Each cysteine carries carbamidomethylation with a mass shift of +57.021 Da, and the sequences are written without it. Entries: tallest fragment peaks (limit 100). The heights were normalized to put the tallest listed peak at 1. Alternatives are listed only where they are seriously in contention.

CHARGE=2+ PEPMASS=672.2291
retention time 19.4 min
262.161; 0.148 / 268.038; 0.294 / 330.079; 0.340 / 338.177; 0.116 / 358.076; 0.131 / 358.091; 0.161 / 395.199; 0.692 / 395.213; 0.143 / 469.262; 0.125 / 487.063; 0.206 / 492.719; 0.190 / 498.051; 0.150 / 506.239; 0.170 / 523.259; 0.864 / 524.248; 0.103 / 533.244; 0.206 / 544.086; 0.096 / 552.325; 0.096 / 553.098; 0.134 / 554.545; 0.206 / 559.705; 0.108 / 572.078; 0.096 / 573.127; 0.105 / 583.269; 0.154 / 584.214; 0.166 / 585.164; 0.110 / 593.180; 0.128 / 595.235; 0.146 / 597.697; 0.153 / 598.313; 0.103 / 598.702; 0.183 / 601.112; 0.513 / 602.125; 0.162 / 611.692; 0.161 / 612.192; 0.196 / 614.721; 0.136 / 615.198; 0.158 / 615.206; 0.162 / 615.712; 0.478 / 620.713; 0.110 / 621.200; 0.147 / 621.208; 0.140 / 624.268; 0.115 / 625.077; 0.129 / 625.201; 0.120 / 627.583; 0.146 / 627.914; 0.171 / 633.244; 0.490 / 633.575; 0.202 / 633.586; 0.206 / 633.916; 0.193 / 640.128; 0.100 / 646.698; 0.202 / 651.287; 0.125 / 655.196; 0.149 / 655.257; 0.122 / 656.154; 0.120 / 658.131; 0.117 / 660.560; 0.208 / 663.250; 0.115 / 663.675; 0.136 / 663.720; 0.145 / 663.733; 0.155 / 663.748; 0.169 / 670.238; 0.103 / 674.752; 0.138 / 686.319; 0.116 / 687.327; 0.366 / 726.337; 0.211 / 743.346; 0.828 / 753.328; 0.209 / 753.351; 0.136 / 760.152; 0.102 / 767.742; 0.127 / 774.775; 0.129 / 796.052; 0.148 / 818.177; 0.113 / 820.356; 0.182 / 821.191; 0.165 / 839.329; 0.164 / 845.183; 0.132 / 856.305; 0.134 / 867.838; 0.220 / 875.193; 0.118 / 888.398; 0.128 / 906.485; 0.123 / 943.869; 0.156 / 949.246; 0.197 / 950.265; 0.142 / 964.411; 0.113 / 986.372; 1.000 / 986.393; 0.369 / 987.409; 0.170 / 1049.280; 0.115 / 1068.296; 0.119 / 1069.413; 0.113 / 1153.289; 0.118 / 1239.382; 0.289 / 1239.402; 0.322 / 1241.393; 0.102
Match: NY[Phospho]Y[Phospho]GYQGYR [0.99]
Molecular formula: C55H72N14O22P2; Calculated mass: 1342.4421 Da; Precursor mass error: +1.2 ppm; Share of listed intensity explained: 30%; Source protein: Heterogeneous nuclear ribonucleoprotein U-like protein 2 (HNRNPUL2, Q1KMD3); Protein's organism: Homo sapiens
Fragment annotation: y2 338.177, y3 395.199, y4 523.259, y5 686.319, y6 743.346, y7 986.372, y8++ 615.206, b2 358.076, b3 601.112, b4 658.131, b5 821.191, b6 949.246, y4-NH3 506.239, b4-H2O 640.128, a2 330.079, precursor-NH3++ 663.720, internal-Y[Phospho]Y[Phospho]G 544.086

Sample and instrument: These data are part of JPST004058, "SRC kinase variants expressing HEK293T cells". This one is from Homo sapiens. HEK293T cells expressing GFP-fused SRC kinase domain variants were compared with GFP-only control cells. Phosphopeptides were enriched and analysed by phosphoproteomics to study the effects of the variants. Sample conditions: strain: HEK293T; material: cell lysate; extract: TiO2 phosphopeptide enrichment. Digest: trypsin.